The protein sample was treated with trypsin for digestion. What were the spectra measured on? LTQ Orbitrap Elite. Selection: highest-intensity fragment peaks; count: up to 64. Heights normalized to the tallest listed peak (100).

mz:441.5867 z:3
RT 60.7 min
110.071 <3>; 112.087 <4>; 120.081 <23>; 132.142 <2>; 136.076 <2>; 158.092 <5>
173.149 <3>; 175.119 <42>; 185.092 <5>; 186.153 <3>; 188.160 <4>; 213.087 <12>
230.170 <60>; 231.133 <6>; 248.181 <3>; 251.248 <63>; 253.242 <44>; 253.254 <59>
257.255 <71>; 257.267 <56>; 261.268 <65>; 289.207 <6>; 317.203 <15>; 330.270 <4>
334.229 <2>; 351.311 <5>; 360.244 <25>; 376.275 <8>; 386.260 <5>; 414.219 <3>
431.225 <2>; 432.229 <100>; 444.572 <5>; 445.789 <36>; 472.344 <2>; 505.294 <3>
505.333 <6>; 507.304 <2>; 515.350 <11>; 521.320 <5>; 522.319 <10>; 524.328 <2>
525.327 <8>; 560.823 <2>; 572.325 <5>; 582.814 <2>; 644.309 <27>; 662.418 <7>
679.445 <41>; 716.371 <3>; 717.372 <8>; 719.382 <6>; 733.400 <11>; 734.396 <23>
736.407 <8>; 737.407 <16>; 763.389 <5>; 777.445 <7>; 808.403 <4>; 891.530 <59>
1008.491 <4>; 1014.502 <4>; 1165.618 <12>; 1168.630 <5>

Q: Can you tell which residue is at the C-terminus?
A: Residue: arginine (R).

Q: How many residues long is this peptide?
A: Residues: 7.

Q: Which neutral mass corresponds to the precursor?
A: A neutral mass of 1321.738 Da follows from (m/z − 1.00728) × 3.

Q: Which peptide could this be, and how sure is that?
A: [TMT6plex]-SDPDFK[TMT6plex]R (95%)

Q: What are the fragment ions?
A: 112.087 is Imm-R-NH3, 120.081 is Imm-F, 158.092 is y1-NH3+, 175.119 is y1+, 230.170 is whole tag, 289.207 is a1+, 317.203 is b1+, 414.219 is b2-H2O+, 432.229 is b2+, 515.350 is y2-NH3+, 644.309 is b4+, 662.418 is y3-NH3+, 679.445 is y3+, 777.445 is y4-NH3+, 891.530 is y5+

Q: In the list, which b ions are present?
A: b1, b2 and b4.

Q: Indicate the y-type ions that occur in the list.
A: y1, y3 and y5.

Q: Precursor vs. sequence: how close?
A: Referenced to the computed m/z of 441.5871, the error is -1.0 ppm.